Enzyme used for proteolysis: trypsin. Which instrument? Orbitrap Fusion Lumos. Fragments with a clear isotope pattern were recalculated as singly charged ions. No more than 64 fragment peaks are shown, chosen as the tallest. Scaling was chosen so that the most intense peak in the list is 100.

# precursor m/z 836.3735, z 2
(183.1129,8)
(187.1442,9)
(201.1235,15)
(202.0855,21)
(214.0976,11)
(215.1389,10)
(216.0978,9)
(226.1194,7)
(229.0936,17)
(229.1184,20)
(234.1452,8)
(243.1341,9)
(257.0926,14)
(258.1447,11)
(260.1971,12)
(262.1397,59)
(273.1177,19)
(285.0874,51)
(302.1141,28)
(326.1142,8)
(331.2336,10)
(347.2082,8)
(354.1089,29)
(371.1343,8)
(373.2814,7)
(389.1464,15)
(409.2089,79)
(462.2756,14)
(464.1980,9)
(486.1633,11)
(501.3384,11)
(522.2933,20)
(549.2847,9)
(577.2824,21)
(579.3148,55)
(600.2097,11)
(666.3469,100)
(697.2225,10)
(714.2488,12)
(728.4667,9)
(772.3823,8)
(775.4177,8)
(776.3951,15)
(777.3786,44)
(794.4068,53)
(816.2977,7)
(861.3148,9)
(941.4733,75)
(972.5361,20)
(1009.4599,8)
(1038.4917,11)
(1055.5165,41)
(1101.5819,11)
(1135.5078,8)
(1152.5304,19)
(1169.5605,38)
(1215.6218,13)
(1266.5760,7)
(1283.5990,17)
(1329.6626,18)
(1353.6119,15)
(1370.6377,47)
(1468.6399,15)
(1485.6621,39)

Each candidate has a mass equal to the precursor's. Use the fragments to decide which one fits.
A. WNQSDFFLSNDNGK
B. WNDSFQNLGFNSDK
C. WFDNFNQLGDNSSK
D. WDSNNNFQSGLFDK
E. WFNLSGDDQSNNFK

D, that is, WDSNNNFQSGLFDK. Per candidate, the matched b and y ions number 2 for A, 3 for B, 2 for C, 14 for D and 1 for E.

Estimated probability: 0.99
Peak identities:
  262.1397 y2
  409.2089 y3
  522.2933 y4
  579.3148 y5
  666.3469 y6
  794.4068 y7
  941.4733 y8
  1055.5165 y9
  1169.5605 y10
  1283.5990 y11
  1370.6377 y12
  1485.6621 y13
  302.1141 b2
  389.1464 b3
  776.3951 y7-H2O
  777.3786 y7-NH3
  1038.4917 y9-NH3
  1152.5304 y10-NH3
  1266.5760 y11-NH3
  1353.6119 y12-NH3
  1468.6399 y13-NH3
  371.1343 b3-H2O
  486.1633 b4-NH3
  600.2097 b5-NH3
  714.2488 b6-NH3
  861.3148 b7-NH3
  216.0978 int QS
  229.0936 int NN
  258.1447 int SGL
  273.1177 int QSG